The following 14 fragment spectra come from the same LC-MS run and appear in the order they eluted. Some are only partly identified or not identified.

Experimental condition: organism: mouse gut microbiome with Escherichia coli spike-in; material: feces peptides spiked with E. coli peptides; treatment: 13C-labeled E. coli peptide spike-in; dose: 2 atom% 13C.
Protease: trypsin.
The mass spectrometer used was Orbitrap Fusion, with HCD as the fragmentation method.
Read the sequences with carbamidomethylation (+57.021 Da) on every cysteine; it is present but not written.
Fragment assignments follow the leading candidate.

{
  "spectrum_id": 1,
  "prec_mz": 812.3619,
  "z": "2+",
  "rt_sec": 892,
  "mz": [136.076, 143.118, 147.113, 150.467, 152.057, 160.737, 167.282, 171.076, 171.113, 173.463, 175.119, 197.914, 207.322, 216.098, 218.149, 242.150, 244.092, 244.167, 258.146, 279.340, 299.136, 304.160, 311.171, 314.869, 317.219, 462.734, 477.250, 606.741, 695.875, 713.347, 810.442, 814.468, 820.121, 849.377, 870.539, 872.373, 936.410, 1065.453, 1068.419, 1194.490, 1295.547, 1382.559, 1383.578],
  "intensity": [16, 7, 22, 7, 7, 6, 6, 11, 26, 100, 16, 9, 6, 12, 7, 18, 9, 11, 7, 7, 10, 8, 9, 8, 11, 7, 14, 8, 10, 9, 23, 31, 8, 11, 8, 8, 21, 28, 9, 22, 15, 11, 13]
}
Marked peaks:
| m/z | ion |
|---|---|
| 147.11 | y1 |
| 317.22 | y3 |
| 477.25 | y4 |
| 849.38 | y7 |
| 936.41 | y8 |
| 1065.45 | y9 |
| 1194.49 | y10 |
| 1295.55 | y11 |
| 171.11 | b2 |
| 242.15 | b3 |
| 311.17 | b4-H2O |
| 143.12 | a2 |
| 216.10 | internal GAS |
Top hit: LGASTEESEENCAVK
Estimated confidence: almost certain, 99%
Formula: C64H106N18O29S | Precursor neutral mass: 1622.709 Da

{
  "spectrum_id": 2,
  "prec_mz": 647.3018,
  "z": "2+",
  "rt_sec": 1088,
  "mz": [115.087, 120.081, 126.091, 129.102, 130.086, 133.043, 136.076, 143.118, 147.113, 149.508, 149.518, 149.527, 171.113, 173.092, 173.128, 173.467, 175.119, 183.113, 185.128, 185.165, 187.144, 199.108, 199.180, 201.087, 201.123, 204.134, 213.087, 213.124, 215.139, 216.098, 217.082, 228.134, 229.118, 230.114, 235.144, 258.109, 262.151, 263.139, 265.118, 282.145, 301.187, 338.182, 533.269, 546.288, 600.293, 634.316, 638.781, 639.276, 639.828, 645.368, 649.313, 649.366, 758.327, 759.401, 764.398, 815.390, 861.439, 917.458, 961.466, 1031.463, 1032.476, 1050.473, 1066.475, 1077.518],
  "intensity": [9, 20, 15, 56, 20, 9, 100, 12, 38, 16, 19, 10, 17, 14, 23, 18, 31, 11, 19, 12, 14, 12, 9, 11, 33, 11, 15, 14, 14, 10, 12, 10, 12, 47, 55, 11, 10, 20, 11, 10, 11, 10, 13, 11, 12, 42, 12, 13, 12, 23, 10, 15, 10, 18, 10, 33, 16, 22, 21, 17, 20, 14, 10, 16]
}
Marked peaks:
| m/z | ion |
|---|---|
| 147.11 | y1 |
| 204.13 | y2 |
| 546.29 | y5 |
| 815.39 | y8 |
| 1031.46 | y10 |
| 263.14 | b2 |
| 129.10 | y1-H2O |
| 130.09 | y1-NH3 |
| 235.14 | a2 |
| 136.08 | imm Y |
| 1032.48 | y10 isotope |
Top hit: VYTDPGDINDGK
Estimated confidence: more likely than not, 75%
Next best: another sequence or form (less likely, 25%)
Precursor neutral mass: 1292.589 Da

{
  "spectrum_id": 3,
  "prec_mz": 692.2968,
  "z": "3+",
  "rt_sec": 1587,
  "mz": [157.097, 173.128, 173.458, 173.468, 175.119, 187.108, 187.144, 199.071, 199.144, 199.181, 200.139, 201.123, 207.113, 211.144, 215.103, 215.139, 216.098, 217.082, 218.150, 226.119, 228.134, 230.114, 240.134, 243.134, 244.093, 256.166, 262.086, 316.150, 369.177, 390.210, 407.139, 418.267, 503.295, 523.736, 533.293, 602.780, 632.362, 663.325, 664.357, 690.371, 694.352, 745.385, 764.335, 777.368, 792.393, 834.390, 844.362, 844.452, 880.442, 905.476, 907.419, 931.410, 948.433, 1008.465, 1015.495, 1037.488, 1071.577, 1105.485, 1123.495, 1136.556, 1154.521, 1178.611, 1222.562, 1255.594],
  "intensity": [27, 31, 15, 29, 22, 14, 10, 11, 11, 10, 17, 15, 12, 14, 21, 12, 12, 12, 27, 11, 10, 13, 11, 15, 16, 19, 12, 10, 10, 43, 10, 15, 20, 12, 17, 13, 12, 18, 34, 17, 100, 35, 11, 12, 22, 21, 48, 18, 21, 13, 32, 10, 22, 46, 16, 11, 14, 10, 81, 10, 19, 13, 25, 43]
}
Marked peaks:
| m/z | ion |
|---|---|
| 175.12 | y1 |
| 390.21 | y4 |
| 503.30 | y5 |
| 663.33 | y6 |
| 777.37 | y7 |
| 834.39 | y8 |
| 948.43 | y9 |
| 931.41 | y9-NH3 |
| 407.14 | b3-H2O |
Top hit: YTCIQATCENGNCLGGTR
Estimated confidence: highly likely, 90%
Formula: C81H131N27O31S3 | Precursor neutral mass: 2073.869 Da

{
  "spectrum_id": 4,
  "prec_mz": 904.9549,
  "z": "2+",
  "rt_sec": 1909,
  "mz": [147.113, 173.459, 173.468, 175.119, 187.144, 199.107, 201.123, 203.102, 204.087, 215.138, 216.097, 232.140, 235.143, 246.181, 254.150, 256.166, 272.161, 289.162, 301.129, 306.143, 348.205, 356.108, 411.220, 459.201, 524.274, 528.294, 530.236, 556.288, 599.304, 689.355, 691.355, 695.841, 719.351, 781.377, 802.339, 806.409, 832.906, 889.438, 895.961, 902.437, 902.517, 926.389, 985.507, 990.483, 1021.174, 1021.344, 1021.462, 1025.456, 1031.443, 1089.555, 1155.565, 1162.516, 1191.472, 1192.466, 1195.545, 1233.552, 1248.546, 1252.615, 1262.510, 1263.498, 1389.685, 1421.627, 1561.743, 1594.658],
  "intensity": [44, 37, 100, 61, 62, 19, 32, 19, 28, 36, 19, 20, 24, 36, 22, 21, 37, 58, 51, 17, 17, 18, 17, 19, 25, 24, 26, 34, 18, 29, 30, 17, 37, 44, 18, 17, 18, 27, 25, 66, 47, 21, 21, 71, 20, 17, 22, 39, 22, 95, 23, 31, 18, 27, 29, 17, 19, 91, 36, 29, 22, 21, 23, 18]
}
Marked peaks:
| m/z | ion |
|---|---|
| 175.12 | y1 |
| 689.36 | y6 |
| 889.44 | y8 |
| 990.48 | y9 |
| 1089.56 | y10 |
| 1252.62 | y11 |
| 1389.69 | y12 |
| 256.17 | b3 |
| 556.29 | b5 |
| 719.35 | b6 |
| 528.29 | a5 |
| 691.36 | a6 |
| 254.15 | internal VTA-H2O |
| 272.16 | internal VTA |
Top hit: VGVYHYVTAESVQEAR with an M+1 precursor
Estimated confidence: almost certain, 99%
Formula: C80H122N22O26 | Precursor neutral mass: 1807.895 Da (M+1 peak)

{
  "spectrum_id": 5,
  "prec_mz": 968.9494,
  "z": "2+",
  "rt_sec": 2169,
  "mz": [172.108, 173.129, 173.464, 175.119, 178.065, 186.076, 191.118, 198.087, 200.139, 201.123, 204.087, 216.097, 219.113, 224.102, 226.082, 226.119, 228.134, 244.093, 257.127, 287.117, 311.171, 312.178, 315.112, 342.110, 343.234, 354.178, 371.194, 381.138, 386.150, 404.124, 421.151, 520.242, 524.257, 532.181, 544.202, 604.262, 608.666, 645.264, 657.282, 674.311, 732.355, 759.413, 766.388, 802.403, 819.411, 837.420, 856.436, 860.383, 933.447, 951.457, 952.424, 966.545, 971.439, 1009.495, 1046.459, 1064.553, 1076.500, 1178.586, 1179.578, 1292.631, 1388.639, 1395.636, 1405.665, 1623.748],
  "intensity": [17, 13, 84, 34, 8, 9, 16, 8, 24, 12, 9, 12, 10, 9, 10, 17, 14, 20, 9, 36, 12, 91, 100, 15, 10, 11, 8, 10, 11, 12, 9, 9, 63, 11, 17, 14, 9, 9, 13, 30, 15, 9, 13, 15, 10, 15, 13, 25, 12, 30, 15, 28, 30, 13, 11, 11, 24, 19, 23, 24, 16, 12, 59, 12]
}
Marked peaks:
| m/z | ion |
|---|---|
| 175.12 | y1 |
| 312.18 | y2 |
| 524.26 | y4 |
| 766.39 | y6 |
| 837.42 | y7 |
| 951.46 | y8 |
| 1064.55 | y9 |
| 1178.59 | y10 |
| 1292.63 | y11 |
| 244.09 | b2 |
| 404.12 | b3 |
| 532.18 | b4 |
| 645.26 | b5 |
| 819.41 | y7-H2O |
| 933.45 | y8-H2O |
| 226.08 | b2-H2O |
| 1395.64 | b12-H2O |
| 216.10 | a2 |
Top hit: NECQLNNLNALEPDHR
Estimated confidence: almost certain, 99%
Formula: C78H125N27O29S | Precursor neutral mass: 1935.884 Da

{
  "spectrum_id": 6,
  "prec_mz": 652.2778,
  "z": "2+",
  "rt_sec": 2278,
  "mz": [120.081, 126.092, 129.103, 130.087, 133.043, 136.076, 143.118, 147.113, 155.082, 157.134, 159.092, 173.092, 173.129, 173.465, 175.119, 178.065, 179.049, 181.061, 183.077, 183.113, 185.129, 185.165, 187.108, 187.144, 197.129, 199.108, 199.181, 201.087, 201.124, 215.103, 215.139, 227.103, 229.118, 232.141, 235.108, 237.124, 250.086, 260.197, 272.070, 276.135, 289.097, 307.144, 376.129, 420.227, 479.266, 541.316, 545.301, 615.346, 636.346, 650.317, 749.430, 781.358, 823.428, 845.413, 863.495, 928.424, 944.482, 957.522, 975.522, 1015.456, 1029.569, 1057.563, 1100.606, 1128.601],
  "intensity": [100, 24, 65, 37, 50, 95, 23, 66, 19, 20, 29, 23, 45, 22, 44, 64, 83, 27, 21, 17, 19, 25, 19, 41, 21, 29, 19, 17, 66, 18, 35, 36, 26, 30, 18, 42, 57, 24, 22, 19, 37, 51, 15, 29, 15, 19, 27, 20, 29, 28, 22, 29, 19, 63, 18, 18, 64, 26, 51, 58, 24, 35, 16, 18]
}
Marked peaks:
| m/z | ion |
|---|---|
| 147.11 | y1 |
| 307.14 | y2 |
| 420.23 | y3 |
| 650.32 | y5 |
| 781.36 | y6 |
| 928.42 | y7 |
| 1015.46 | y8 |
| 289.10 | b2 |
| 376.13 | b3 |
| 129.10 | y1-H2O |
| 130.09 | y1-NH3 |
| 272.07 | b2-NH3 |
| 133.04 | a1 |
| 120.08 | imm F |
Top hit: CQSFMTELCK
Estimated confidence: almost certain, 99%
Formula: C53H86N14O18S3 | Precursor neutral mass: 1302.541 Da

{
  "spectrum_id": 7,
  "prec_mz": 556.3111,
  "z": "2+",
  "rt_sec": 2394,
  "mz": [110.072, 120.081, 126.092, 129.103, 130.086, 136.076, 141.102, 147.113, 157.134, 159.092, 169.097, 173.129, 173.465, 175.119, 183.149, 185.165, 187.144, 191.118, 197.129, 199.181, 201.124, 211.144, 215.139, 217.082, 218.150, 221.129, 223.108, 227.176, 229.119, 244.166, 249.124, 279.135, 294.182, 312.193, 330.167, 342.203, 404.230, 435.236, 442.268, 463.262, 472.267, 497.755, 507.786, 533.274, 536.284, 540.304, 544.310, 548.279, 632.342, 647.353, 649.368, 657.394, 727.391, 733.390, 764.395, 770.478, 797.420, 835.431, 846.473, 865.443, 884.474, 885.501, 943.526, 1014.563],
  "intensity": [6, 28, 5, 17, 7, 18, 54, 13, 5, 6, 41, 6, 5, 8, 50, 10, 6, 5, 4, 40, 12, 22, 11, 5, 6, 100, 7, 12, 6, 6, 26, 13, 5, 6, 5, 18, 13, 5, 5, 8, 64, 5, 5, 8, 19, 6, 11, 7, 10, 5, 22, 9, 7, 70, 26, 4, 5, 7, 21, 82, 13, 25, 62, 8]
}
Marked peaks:
| m/z | ion |
|---|---|
| 147.11 | y1 |
| 218.15 | y2 |
| 404.23 | y3 |
| 533.27 | y4 |
| 632.34 | y5 |
| 733.39 | y6 |
| 846.47 | y7 |
| 943.53 | y8 |
| 472.27 | y8++ |
| 1014.56 | y9 |
| 507.79 | y9++ |
| 169.10 | b2 |
| 129.10 | y1-H2O |
| 130.09 | y1-NH3 |
| 201.12 | y2-NH3 |
| 463.26 | y8-H2O++ |
| 141.10 | a2 |
| 294.18 | internal PIT-H2O |
| 312.19 | internal PIT |
| 330.17 | internal TVE |
| 540.30 | internal PITVE |
| 159.09 | imm W |
Top hit: PAPITVEWAK
Estimated confidence: almost certain, 99%
Formula: C53H82N12O14 | Precursor neutral mass: 1110.608 Da

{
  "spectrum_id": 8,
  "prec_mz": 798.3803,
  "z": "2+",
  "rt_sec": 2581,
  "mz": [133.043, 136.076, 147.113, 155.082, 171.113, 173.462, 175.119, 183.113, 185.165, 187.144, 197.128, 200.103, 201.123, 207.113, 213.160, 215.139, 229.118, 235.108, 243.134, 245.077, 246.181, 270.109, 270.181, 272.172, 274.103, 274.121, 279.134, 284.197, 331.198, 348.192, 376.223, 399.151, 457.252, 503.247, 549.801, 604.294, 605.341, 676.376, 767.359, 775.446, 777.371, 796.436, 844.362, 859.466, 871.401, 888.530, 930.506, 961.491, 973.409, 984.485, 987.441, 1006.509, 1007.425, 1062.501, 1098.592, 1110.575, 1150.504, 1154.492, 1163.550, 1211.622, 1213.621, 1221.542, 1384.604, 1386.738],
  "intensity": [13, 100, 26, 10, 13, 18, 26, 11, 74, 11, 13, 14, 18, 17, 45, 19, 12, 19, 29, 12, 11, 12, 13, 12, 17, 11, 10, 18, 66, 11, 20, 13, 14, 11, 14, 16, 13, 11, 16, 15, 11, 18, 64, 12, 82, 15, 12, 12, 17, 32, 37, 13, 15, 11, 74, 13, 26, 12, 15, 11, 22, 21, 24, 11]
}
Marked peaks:
| m/z | ion |
|---|---|
| 175.12 | y1 |
| 844.36 | y7 |
| 1007.43 | y8 |
| 1154.49 | y9 |
| 213.16 | b2 |
| 270.18 | b3 |
| 185.17 | a2 |
| 133.04 | imm C(cam) |
| 136.08 | imm Y |
Top hit: VLGATFYPGPECER
Estimated confidence: highly likely, 85%
Next best: another sequence or form (less likely, 15%)
Formula: C71H106N18O22S | Precursor neutral mass: 1594.746 Da

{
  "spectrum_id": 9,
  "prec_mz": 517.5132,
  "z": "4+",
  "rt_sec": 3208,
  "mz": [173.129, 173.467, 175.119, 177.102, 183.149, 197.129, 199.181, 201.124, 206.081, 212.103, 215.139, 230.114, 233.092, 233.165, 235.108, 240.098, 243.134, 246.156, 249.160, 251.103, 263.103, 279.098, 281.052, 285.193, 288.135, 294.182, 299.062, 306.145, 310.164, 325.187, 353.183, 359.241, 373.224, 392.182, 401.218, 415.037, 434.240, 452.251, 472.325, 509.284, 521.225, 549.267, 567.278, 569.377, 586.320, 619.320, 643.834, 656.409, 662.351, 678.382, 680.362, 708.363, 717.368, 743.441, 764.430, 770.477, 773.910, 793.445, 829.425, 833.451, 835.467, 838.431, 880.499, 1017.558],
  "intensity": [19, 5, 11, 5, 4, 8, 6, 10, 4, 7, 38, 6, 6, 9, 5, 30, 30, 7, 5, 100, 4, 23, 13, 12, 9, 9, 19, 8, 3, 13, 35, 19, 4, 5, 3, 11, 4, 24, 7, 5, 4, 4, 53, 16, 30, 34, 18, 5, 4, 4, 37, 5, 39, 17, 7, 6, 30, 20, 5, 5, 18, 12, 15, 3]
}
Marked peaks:
| m/z | ion |
|---|---|
| 175.12 | y1 |
| 246.16 | y2 |
| 359.24 | y3 |
| 472.33 | y4 |
| 569.38 | y5 |
| 285.19 | y5++ |
| 656.41 | y6 |
| 743.44 | y7 |
| 880.50 | y8 |
| 1017.56 | y9 |
| 509.28 | y9++ |
| 586.32 | y11++ |
| 643.83 | y12++ |
| 717.37 | y13++ |
| 773.91 | y14++ |
| 838.43 | y15++ |
| 279.10 | b2 |
| 392.18 | b3 |
| 521.23 | b4 |
| 708.36 | y13-H2O++ |
| 829.43 | y15-H2O++ |
| 251.10 | a2 |
| 215.14 | internal IE-CO |
| 235.11 | internal FD-CO |
| 243.13 | internal IE |
| 263.10 | internal FD |
Top hit: DYIEIFDGPHHSSPLIAR
Estimated confidence: almost certain, 99%
Formula: C94H139N25O28 | Precursor neutral mass: 2066.024 Da

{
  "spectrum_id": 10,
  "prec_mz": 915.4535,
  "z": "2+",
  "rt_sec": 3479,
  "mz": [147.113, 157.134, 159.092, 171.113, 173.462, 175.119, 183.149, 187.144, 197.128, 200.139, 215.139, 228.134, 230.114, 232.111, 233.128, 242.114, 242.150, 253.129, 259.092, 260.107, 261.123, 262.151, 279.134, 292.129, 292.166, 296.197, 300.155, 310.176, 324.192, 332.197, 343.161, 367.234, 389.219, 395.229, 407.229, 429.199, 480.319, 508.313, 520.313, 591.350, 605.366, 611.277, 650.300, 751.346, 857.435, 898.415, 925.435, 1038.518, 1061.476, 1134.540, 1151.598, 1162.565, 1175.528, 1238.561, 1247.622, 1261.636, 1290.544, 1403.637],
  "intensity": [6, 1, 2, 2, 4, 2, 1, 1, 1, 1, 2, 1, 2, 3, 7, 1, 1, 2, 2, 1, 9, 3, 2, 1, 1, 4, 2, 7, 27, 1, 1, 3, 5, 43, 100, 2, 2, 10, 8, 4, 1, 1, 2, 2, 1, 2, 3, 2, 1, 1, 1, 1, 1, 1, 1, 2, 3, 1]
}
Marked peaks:
| m/z | ion |
|---|---|
| 175.12 | y1 |
| 262.15 | y2 |
| 611.28 | y5 |
| 925.44 | y8 |
| 1038.52 | y9 |
| 1151.60 | y10 |
Top hit: FTGENQLISNLAYDSR with an M+2 precursor
Estimated confidence: more likely than not, 75%
Next best: another sequence or form (less likely, 25%)
Precursor neutral mass: 1828.892 Da (M+2 peak)

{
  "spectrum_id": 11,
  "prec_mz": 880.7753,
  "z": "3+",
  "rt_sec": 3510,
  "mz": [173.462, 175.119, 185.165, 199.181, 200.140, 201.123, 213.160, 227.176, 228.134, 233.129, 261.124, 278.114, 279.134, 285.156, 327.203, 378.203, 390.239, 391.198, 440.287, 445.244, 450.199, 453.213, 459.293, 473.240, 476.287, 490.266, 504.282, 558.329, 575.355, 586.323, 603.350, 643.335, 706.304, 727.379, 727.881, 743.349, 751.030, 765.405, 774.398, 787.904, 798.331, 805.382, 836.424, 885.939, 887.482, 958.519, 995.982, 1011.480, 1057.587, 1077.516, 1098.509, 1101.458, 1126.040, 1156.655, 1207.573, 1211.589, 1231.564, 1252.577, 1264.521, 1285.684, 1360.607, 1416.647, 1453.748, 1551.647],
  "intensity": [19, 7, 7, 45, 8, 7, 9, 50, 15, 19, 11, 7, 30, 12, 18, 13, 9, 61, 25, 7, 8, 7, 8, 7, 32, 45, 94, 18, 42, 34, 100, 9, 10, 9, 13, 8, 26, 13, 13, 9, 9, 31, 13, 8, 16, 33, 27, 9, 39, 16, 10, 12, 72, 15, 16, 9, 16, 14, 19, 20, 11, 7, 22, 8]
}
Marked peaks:
| m/z | ion |
|---|---|
| 459.29 | y4 |
| 643.34 | y11++ |
| 1453.75 | y13 |
| 727.38 | y13++ |
| 885.94 | y16++ |
| 995.98 | y18++ |
| 1077.52 | y19++ |
| 1126.04 | y20++ |
| 751.03 | y20+++ |
| 1207.57 | y21++ |
| 805.38 | y21+++ |
| 227.18 | b2 |
| 390.24 | b3 |
| 200.14 | y2-H2O |
| 201.12 | y2-NH3 |
| 199.18 | a2 |
| 727.88 | y13++ isotope |
Top hit: LLYPYGYTSEPAPDKEELDQLAK
Estimated confidence: highly likely, 90%
Formula: C121H182N26O40 | Precursor neutral mass: 2639.304 Da

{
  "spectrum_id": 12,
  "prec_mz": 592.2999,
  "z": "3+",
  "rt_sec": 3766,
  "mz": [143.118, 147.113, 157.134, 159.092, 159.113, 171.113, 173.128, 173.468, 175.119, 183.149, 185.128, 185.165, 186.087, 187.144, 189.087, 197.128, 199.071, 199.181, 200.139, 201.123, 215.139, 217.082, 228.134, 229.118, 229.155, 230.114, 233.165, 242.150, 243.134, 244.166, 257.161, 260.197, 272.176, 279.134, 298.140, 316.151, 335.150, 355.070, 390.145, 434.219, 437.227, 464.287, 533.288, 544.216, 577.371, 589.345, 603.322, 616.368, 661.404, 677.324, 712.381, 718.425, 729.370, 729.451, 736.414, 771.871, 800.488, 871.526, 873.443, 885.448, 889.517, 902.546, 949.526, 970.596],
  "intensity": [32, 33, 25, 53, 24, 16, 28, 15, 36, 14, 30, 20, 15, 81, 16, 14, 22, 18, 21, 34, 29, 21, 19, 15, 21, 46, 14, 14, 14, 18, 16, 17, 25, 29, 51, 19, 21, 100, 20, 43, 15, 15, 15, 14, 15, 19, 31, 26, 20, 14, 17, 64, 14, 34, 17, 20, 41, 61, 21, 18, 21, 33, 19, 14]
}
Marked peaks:
| m/z | ion |
|---|---|
| 147.11 | y1 |
| 712.38 | y5 |
| 215.14 | b2 |
| 771.87 | y12-NH3++ |
| 197.13 | b2-H2O |
| 187.14 | a2 |
| 159.09 | imm W |
Top hit: TIQEYADQIWHLEK with an M+1 precursor
Estimated confidence: less likely, 15%
Next best: IGTEWNTEDIWVRR (less likely, 10%); another sequence or form (more likely than not, 75%)
Precursor neutral mass: 1773.878 Da (M+1 peak)

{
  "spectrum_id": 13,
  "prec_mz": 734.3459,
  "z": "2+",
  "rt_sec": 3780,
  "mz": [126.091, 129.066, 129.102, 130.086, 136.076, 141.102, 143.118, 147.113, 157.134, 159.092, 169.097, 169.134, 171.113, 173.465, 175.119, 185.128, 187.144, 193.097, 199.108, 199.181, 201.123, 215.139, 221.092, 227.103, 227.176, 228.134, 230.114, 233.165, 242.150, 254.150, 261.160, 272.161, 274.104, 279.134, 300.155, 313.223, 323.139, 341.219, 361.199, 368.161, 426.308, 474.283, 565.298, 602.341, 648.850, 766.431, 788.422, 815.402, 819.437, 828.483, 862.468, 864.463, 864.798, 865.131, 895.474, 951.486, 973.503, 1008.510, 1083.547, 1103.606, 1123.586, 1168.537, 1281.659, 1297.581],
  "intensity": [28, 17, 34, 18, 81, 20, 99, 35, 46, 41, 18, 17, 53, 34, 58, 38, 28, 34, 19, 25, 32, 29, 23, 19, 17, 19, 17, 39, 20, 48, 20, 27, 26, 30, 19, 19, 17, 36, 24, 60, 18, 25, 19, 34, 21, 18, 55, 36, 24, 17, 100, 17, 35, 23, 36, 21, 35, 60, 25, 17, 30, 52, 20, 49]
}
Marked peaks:
| m/z | ion |
|---|---|
| 175.12 | y1 |
| 361.20 | y2 |
| 474.28 | y3 |
| 602.34 | y4 |
| 788.42 | y5 |
| 951.49 | y6 |
| 1008.51 | y7 |
| 1168.54 | y8 |
| 1297.58 | y9 |
| 171.11 | b2 |
| 300.16 | b3 |
| 143.12 | a2 |
| 272.16 | a3 |
| 136.08 | imm Y |
| 159.09 | imm W |
Top hit: AVECGYWQLWR
Estimated confidence: more likely than not, 75%
Next best: another sequence or form (less likely, 25%)
Precursor neutral mass: 1466.677 Da

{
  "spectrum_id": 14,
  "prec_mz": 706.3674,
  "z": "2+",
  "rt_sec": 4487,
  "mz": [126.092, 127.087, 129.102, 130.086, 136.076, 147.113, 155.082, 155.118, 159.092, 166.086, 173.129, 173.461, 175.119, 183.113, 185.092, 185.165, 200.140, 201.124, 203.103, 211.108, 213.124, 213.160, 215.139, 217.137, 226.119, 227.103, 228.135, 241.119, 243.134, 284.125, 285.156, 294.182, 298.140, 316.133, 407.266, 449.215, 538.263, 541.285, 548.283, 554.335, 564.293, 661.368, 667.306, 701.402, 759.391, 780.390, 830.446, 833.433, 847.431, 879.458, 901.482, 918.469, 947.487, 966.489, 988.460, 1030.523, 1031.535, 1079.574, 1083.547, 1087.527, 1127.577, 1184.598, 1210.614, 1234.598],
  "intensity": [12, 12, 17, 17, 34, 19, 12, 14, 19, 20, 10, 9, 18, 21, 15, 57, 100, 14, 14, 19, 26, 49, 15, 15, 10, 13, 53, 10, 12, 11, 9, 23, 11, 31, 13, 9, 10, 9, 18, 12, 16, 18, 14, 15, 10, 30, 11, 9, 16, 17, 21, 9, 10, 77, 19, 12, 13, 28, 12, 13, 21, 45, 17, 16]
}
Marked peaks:
| m/z | ion |
|---|---|
| 147.11 | y1 |
| 294.18 | y2 |
| 407.27 | y3 |
| 554.34 | y4 |
| 701.40 | y5 |
| 830.45 | y6 |
| 901.48 | y7 |
| 1030.52 | y8 |
| 1127.58 | y9 |
| 564.29 | y9++ |
| 1184.60 | y10 |
| 228.14 | b2 |
| 285.16 | b3 |
| 129.10 | y1-H2O |
| 130.09 | y1-NH3 |
| 211.11 | b2-NH3 |
| 200.14 | a2 |
| 284.13 | internal GPE |
| 298.14 | internal PEA |
| 1031.54 | y8 isotope |
Top hit: NLGPEAEFFLFK
Estimated confidence: almost certain, 99%
Formula: C69H98N14O18 | Precursor neutral mass: 1410.720 Da